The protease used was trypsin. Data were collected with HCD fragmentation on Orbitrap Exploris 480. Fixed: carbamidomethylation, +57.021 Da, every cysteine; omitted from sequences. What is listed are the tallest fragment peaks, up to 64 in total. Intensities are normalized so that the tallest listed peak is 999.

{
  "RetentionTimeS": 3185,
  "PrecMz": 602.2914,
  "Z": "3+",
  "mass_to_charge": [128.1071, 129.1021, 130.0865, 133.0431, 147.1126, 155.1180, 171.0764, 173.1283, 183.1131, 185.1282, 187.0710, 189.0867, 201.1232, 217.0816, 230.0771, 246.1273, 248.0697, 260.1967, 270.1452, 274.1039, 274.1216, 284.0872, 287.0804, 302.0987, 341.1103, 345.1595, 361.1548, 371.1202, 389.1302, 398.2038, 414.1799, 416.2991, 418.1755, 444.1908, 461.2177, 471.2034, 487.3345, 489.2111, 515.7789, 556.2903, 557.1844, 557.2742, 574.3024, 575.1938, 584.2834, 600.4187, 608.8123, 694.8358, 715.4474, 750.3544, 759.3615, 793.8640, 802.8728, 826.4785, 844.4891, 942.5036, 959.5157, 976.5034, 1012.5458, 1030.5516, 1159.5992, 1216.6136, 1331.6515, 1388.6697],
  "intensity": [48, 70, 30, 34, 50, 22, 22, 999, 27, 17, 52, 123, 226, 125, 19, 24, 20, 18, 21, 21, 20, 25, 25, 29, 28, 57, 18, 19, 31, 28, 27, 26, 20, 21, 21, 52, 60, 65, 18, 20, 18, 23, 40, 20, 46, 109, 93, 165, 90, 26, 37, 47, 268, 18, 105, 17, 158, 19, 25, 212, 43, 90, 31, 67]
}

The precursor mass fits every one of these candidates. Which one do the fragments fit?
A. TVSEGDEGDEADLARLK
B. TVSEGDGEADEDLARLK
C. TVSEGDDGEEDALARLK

The answer is TVSEGDGEADEDLARLK, option B. b and y ions matched: 16 for A, 19 for B and 13 for C.

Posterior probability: 0.99
Peak assignments: y1 147.1126; y2 260.1967; y3 416.2991; y4 487.3345; y5 600.4187; y6 715.4474; y7 844.4891; y8 959.5157; y9 1030.5516; y9++ 515.7789; y10 1159.5992; y11 1216.6136; y11++ 608.8123; y12 1331.6515; y13 1388.6697; y13++ 694.8358; y14++ 759.3615; y15++ 802.8728; b2 201.1232; y1-H2O 129.1021; y1-NH3 130.0865; y7-H2O 826.4785; y9-H2O 1012.5458; y14-H2O++ 750.3544; y15-H2O++ 793.8640; b2-H2O 183.1131; b3-H2O 270.1452; a2 173.1283; internal-LA 185.1282; internal-EG 187.0710; internal-SE-CO 189.0867; internal-SE 217.0816; internal-GDG 230.0771; internal-SEG 274.1039; internal-EGD-H2O 284.0872; internal-EGD 302.0987; internal-SEGD 389.1302